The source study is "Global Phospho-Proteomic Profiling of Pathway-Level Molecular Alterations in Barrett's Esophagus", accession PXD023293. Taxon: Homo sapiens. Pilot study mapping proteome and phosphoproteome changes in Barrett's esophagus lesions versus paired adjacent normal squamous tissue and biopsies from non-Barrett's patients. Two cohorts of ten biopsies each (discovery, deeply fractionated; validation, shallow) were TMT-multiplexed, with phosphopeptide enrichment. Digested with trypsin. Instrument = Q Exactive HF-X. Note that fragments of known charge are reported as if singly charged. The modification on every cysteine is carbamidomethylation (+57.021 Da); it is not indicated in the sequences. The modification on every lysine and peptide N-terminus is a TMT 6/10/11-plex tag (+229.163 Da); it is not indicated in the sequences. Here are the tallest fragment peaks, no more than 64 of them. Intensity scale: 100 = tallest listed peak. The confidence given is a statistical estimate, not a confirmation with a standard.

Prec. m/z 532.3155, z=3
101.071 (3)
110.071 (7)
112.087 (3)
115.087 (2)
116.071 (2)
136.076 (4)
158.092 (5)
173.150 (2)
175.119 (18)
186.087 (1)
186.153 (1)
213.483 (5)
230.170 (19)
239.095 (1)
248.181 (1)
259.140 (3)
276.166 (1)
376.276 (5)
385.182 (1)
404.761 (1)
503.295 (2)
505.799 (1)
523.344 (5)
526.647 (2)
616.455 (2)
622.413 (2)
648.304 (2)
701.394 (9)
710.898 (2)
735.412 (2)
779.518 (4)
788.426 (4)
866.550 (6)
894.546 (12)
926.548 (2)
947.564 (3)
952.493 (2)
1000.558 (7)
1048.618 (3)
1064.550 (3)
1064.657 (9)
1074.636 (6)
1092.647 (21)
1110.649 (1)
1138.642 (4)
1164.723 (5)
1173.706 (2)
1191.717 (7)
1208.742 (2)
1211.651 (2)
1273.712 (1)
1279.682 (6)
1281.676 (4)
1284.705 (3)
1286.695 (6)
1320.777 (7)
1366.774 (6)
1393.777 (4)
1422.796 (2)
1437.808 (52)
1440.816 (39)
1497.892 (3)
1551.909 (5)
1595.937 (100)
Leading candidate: GKYSPTVQTR
Match confidence: 99%
Alternative assignments: none found
Modified residues: only the fixed ones
Elemental formula: C65[13C]8H121N17[15N]2O20
Calculated monoisotopic mass: 1593.9244 Da
Intensity explained: 31%
Bonds covered: 6 of 9
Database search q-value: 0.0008
Protein match: Periplakin (PPL, O60437)
Protein's organism: Homo sapiens
Observed mass: 1593.925 Da
Ion assignments:
101.071 (3) (imm Q)
110.071 (7) (n/a)
112.087 (3) (imm R-NH3)
115.087 (2) (n/a)
116.071 (2) (n/a)
136.076 (4) (imm Y)
158.092 (5) (y1-NH3+)
173.150 (2) (n/a)
175.119 (18) (y1+)
186.087 (1) (n/a)
186.153 (1) (n/a)
213.483 (5) (n/a)
230.170 (19) (intact tag)
239.095 (1) (n/a)
248.181 (1) (n/a)
259.140 (3) (y2-NH3+)
276.166 (1) (y2+)
376.276 (5) (n/a)
385.182 (1) (n/a)
404.761 (1) (n/a)
503.295 (2) (y4+)
505.799 (1) (n/a)
523.344 (5) (n/a)
526.647 (2) (n/a)
616.455 (2) (a2+)
622.413 (2) (n/a)
648.304 (2) (n/a)
701.394 (9) (y6+)
710.898 (2) (n/a)
735.412 (2) (n/a)
779.518 (4) (a3+)
788.426 (4) (y7+)
866.550 (6) (a4+)
894.546 (12) (b4+)
926.548 (2) (n/a)
947.564 (3) (n/a)
952.493 (2) (n/a)
1000.558 (7) (n/a)
1048.618 (3) (n/a)
1064.550 (3) (n/a)
1064.657 (9) (a6+)
1074.636 (6) (b6-H2O+)
1092.647 (21) (b6+)
1110.649 (1) (n/a)
1138.642 (4) (n/a)
1164.723 (5) (n/a)
1173.706 (2) (b7-H2O+)
1191.717 (7) (b7+)
1208.742 (2) (n/a)
1211.651 (2) (n/a)
1273.712 (1) (n/a)
1279.682 (6) (n/a)
1281.676 (4) (n/a)
1284.705 (3) (n/a)
1286.695 (6) (n/a)
1320.777 (7) (n/a)
1366.774 (6) (n/a)
1393.777 (4) (n/a)
1422.796 (2) (n/a)
1437.808 (52) (n/a)
1440.816 (39) (n/a)
1497.892 (3) (n/a)
1551.909 (5) (n/a)
1595.937 (100) (n/a)